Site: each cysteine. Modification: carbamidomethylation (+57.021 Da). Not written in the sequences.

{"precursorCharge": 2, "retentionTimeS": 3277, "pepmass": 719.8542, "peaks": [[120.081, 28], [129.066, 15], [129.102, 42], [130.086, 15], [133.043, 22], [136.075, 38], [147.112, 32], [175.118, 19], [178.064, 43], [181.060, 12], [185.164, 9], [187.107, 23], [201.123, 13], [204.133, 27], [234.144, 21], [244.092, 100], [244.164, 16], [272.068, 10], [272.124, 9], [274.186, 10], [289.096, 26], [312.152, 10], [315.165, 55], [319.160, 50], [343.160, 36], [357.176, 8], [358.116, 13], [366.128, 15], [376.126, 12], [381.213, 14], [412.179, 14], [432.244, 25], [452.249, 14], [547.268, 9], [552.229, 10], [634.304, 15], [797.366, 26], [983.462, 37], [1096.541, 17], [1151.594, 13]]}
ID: AGDVISVYSDIN(deam)GK
Match probability: 0.99
Mass error: -3.4 ppm
Matched intensity: 65%
Cleavages seen: 11 of 13
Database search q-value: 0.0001
Protein's organism: Mus musculus
Order not shown by the fragments: A1-G2, S6-V7
Assigned peaks: y(1) = 147.112, y(2) = 204.133, y(3) = 319.160, y(4) = 432.244, y(5) = 547.268, y(6) = 634.304, y(7) = 797.366, y(9) = 983.462, y(10) = 1096.541, b(2) = 129.066, b(3) = 244.092, b(4) = 343.160, y(1)-H2O = 129.102, y(1)-NH3 = 130.086, y(2)-NH3 = 187.107, a(4) = 315.165, internal IS = 201.123, internal GDV = 272.124, internal YSD = 366.128, imm Y = 136.075

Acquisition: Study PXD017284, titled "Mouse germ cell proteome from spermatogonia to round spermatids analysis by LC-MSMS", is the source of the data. Taxon: Mus musculus. Experimental condition: material: male germ cells; fraction: fraction 1. The protease here was trypsin. Tandem mass spectra were obtained on Q Exactive HF by means of HCD fragmentation.